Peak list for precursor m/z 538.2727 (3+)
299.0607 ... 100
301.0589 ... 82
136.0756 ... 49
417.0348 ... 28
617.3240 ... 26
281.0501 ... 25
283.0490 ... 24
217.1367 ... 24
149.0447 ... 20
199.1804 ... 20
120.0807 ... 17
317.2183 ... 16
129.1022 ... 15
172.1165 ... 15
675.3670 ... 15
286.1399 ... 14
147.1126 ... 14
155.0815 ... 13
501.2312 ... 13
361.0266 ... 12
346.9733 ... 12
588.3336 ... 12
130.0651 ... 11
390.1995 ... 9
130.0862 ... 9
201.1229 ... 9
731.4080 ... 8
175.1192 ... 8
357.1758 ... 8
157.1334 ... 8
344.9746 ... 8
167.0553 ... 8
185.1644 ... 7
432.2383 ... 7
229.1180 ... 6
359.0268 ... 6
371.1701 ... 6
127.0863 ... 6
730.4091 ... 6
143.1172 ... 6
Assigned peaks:
- 147.1126: y1 +K
- 317.2183: y3 +GL
- 588.3336: y6 +GVD
- 675.3670: y7 +S
- 129.1022: y1-H2O
- 130.0862: y1-NH3
- 217.1367: a2
- 286.1399: int DGL
- 120.0807: imm. F
- 136.0756: imm. Y
Best hit: MLPGFSAAYSGVDGLK (prob. 90%)
Calculated mass: 1611.7967 Da | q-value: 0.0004 | Species: Priestia megaterium | Neutral mass: 1611.796 Da

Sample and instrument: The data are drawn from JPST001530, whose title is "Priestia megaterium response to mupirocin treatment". The sample originates from Priestia megaterium NBRC 15308 = ATCC 14581. Proteomic analysis of Priestia megaterium cells on a Q Exactive mass spectrometer. Experimental condition: strain: NBRC 15308 (ATCC 14581). The digesting enzyme was trypsin. Acquired on Q Exactive.